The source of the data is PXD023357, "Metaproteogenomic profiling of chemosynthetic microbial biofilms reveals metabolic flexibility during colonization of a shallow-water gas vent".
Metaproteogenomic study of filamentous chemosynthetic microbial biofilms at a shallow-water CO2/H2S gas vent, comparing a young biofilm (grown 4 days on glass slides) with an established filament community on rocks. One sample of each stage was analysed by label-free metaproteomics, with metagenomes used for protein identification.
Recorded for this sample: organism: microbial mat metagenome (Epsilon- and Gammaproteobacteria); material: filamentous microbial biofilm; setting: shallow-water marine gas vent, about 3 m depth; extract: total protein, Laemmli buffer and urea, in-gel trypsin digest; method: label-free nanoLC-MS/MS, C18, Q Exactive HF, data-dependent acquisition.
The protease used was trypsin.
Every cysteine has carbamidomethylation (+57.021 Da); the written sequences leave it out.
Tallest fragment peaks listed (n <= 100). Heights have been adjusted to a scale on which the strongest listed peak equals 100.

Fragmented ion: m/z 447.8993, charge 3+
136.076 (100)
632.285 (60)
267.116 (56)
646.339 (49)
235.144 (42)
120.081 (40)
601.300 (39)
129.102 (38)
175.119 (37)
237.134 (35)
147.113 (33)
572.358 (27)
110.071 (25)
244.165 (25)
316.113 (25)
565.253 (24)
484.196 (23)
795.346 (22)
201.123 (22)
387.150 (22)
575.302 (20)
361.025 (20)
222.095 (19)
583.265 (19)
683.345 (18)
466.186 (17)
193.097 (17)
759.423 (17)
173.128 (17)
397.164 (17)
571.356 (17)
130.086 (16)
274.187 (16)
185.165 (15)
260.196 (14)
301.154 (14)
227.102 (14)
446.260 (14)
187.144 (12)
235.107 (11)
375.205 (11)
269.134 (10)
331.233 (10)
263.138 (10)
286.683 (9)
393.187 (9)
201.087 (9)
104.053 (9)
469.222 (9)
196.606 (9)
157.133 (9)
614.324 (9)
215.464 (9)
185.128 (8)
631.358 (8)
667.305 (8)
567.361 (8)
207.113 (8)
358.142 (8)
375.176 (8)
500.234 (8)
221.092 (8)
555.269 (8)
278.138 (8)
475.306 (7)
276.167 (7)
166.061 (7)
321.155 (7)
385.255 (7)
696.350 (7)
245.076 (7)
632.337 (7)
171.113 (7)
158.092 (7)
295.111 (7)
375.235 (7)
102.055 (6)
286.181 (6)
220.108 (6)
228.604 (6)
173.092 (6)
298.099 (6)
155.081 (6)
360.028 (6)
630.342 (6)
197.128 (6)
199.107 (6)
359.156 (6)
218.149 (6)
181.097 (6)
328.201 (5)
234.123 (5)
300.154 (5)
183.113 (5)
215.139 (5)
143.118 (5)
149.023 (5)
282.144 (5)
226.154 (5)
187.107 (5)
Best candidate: VHCSVLAEDAIK
Assignment confidence: near certain
Modifications: only the fixed ones; Elemental formula: C57H96N16O19S; Calculated mass: 1340.6758 Da; Share of listed intensity explained: 30%; Bonds covered: 10 of 11; Precursor neutral mass: 1340.676 Da; Residues whose order the peaks leave open: V1-H2
Ion assignments: {"Imm-E": 102.055, "Imm-H": 110.071, "y1-H2O+": 129.102, "y1-NH3+": 130.086, "y1+": 147.113, "b2+": 237.134, "y2+": 260.196, "int(DAI)": 300.154, "int(AED)": 316.113, "y3+": 331.233, "int(AEDA)": 387.150, "b3+": 397.164, "y4+": 446.260, "b4-H2O+": 466.186, "b4+": 484.196, "a5+": 555.269, "b5-H2O+": 565.253, "y5+": 575.302, "b5+": 583.265, "y6+": 646.339, "b6+": 696.350, "y7+": 759.423}